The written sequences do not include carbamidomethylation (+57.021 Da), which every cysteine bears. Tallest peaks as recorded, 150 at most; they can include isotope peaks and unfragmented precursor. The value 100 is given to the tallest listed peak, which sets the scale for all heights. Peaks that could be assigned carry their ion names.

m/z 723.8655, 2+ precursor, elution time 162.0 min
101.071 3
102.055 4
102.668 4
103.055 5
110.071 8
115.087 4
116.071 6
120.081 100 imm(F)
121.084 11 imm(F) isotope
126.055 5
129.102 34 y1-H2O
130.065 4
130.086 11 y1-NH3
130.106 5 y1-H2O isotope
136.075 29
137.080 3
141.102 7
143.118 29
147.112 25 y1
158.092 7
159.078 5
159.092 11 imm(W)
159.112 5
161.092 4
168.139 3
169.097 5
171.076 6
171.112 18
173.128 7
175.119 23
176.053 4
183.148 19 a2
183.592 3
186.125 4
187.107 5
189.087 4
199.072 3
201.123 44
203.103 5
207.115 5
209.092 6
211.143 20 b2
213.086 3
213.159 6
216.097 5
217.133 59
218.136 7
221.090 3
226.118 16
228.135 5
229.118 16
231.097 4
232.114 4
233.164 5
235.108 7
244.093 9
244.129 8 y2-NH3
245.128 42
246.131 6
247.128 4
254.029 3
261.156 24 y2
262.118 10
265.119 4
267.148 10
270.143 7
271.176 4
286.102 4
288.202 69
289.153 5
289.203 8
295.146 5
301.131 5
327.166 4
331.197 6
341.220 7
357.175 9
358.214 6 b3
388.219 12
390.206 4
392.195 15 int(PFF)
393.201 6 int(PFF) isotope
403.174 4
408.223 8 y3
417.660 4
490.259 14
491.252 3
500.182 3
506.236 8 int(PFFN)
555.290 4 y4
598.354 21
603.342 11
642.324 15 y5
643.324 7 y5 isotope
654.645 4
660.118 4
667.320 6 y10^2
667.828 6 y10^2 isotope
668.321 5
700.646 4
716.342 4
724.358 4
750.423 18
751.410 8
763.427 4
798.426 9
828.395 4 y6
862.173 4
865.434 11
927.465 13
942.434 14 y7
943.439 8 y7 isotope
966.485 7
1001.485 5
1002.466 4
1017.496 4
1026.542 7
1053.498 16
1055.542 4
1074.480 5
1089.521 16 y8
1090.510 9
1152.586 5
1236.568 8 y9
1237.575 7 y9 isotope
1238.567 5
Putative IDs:
#1 IPFFNWSFFNK: very strong
Chemical formula: C75H95N15O15; Mass error: +2.2 ppm; Matched intensity: 32%; Backbone bonds with an ion: 10 of 10; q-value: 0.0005; Order not fixed by the main ion series: none

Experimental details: Proteolysis was carried out with trypsin. Acquisition details: instrument Q Exactive, fragmentation HCD.